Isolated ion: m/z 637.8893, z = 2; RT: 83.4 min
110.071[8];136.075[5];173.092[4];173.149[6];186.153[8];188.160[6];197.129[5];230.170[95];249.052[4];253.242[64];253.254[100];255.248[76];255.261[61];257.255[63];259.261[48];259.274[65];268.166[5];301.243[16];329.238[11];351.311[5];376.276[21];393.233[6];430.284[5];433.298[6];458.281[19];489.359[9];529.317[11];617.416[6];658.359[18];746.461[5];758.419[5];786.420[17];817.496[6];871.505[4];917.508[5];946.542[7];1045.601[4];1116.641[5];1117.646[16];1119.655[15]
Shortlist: {"[TMT6plex]-VEAEQLK[TMT6plex]": "99%"}
Modifications: a TMT 6/10/11-plex tag on the N-terminus and a TMT 6/10/11-plex tag on K7 | Calculated monoisotopic mass: 1273.7647 Da | Mass error: -0.5 ppm | Explained intensity: 30% | Backbone bonds with an ion: 6 of 6 | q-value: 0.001 | Taxon: Mytilus galloprovincialis | Measured neutral mass: 1273.764 Da
Assigned peaks:
376.276: y1+
489.359: y2+
617.416: y3+
746.461: y4+
817.496: y5+
946.542: y6+
329.238: b1+
458.281: b2+
529.317: b3+
658.359: b4+
786.420: b5+
301.243: a1+
430.284: a2+
758.419: a5+
230.170: intact tag

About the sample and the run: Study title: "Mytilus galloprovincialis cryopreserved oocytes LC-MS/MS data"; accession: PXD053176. Species of origin: Mytilus galloprovincialis. Sample conditions: material: oocytes; multiplexed conditions: seawater control, DMSO 1.5 M, ethylene glycol 1.5 M, each cryoprotectant with flash freezing or monitored slow freezing; fraction: 3. The peptides result from digestion with trypsin. MS instrument: LTQ Orbitrap Elite.